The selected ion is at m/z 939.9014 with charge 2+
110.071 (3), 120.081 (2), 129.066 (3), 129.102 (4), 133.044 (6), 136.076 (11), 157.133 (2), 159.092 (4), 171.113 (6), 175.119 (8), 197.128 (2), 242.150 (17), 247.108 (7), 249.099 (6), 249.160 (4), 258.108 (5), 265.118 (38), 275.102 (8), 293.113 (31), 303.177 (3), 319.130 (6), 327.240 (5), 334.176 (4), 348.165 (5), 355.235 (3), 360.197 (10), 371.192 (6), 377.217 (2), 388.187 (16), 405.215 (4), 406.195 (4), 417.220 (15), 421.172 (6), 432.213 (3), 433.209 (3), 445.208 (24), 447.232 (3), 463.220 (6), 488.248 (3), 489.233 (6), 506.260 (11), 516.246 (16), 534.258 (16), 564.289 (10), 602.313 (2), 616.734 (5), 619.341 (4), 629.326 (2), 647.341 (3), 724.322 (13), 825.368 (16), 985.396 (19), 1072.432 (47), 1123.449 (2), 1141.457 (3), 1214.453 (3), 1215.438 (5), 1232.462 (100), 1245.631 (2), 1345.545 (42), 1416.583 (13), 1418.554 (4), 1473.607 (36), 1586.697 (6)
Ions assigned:
mz,ion
175.119,y1
303.177,y2
360.197,y3
417.220,y4
564.289,y5
724.322,y6
825.368,y7
985.396,y8
1072.432,y9
1232.462,y10
616.734,y10(2+)
1345.545,y11
1416.583,y12
1473.607,y13
1586.697,y14
293.113,b2
406.195,b3
463.220,b4
534.258,b5
647.341,b6
1214.453,y10-H2O
1215.438,y10-NH3
275.102,b2-H2O
388.187,b3-H2O
445.208,b4-H2O
516.246,b5-H2O
629.326,b6-H2O
265.118,a2
506.260,a5
619.341,a6
129.066,int(GA)
171.113,int(LG)
242.150,int(LGA)
334.176,int(YLG)
355.235,int(LGAI)
405.215,int(YLGA)
120.081,imm. F
133.044,imm. C(cam)
136.076,imm. Y
Call: EYLGAIC[+57.0215]SC[+57.0215]TC[+57.0215]FGGQR (0.99)
PTMs: carbamidomethylation on C7, carbamidomethylation on C9 and carbamidomethylation on C11
Formula: C77H119N23O26S3
Monoisotopic mass: 1877.7859 Da
Intensity explained: 86%
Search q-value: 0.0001
Source protein: Fibronectin (FN1, P02751)
Residues: 2402-2417
Precursor neutral mass: 1877.788 Da

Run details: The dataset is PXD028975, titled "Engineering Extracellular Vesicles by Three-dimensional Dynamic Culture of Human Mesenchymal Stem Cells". The analysed material came from Homo sapiens. Sample details: strain: primary bone marrow mesenchymal stem cells; material: extracellular vesicles from conditioned medium; treatment: 3D dynamic aggregate culture; medium: alpha-MEM with 10% EV-depleted fetal bovine serum; extract: PEG precipitation, S-trap digest, high pH reversed-phase fractionation. The proteins underwent trypsin digestion. Measurements were performed with Q Exactive HF as the instrument.